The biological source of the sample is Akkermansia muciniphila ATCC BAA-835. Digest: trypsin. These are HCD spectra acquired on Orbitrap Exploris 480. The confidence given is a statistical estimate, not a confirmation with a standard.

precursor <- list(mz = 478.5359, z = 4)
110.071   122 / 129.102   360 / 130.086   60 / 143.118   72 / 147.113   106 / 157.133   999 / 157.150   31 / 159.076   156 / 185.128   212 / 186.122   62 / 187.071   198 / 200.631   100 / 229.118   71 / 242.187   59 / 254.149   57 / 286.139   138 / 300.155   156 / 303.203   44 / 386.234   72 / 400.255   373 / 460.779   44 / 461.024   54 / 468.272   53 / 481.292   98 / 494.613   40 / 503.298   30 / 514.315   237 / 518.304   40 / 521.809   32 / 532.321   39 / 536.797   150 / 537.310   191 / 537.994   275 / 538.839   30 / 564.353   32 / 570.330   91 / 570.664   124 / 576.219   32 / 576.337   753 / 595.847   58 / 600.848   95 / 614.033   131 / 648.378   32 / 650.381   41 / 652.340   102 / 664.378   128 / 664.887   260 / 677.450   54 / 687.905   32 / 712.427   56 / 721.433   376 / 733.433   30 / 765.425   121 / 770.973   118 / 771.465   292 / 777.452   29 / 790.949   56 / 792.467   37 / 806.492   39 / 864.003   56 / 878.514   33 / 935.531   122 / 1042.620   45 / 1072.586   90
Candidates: {"ALDAVLKKHGLLDHPGVK": "very strong"}
Cleavages seen: 16 of 17
Protein: Redoxin domain protein (Amuc_0260, B2UMF4)
Residues: 448-465
Protein's organism: Akkermansia muciniphila
Order not fixed by the main ion series: G16-V17
Fragment matches: y(1) (147.113), y(3) (303.203), y(4) (400.255), y(4)++ (200.631), y(5) (537.310), y(6) (652.340), y(7) (765.425), y(8) (878.514), y(9) (935.531), y(9)++ (468.272), y(10) (1072.586), y(10)++ (536.797), y(11)++ (600.848), y(12)++ (664.887), y(13)++ (721.433), y(13)+++ (481.292), y(14)++ (770.973), y(14)+++ (514.315), y(15)++ (806.492), y(15)+++ (537.994), y(16)++ (864.003), y(16)+++ (576.337), y(17)+++ (614.033), y(17)++++ (460.779), b(2) (185.128), b(3) (300.155), b(13)++ (687.905), y(1)-H2O (129.102), y(1)-NH3 (130.086), y(13)-H2O++ (712.427), a(2) (157.133), DA-CO internal (159.076), DA internal (187.071), LD internal (229.118), LK internal (242.187), PGV internal (254.149), DAV internal (286.139), H immonium (110.071)